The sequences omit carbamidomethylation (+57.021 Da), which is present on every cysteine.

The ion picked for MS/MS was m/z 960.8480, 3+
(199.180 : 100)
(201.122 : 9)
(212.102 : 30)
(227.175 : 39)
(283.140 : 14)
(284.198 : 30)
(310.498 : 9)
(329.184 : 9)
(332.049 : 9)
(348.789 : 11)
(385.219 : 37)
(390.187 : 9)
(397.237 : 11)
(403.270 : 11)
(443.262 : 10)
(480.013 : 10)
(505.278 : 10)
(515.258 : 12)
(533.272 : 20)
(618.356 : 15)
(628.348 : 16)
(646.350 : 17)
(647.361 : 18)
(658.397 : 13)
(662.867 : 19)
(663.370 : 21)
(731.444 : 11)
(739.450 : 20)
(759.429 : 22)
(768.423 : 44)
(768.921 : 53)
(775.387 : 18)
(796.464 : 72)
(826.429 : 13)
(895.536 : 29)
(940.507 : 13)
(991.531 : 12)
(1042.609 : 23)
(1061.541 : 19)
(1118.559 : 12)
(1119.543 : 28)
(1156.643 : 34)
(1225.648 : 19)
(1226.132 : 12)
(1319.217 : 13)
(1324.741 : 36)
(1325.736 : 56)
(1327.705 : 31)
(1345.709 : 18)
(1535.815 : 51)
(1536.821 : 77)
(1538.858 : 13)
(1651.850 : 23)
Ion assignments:
385.219	y3
739.450	y7
796.464	y8
895.536	y9
1042.609	y10
1156.643	y11
1324.741	y13
662.867	y13^2
1536.821	y15
768.921	y15^2
1651.850	y16
826.429	y16^2
1061.541	y20^2
1225.648	y24^2
227.175	b2
284.198	b3
646.350	b7
759.429	b8
628.348	b7-H2O
199.180	a2
731.444	a8
283.140	int. PAN
329.184	int. GSAL
663.370	y13^2 isotope
1325.736	y13 isotope
Candidates:
* IIGFGSALLEEVDPN(+0.98)PANFVGAGIIHTK (probable, 85%)
Mods: deamidation on N15 | Mass error: +5.3 ppm | Share of listed intensity explained: 63% | Measured neutral mass: 2879.522 Da

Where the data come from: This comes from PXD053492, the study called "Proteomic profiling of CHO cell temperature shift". The sample derives from Cricetulus griseus. The sample: strain: CHO-K1 (monoclonal antibody producing); material: cells; medium: SFM-II; treatment: temperature shift to 31 °C. Protease used: trypsin. Peptides were fragmented with HCD and the spectra were recorded on Orbitrap Eclipse.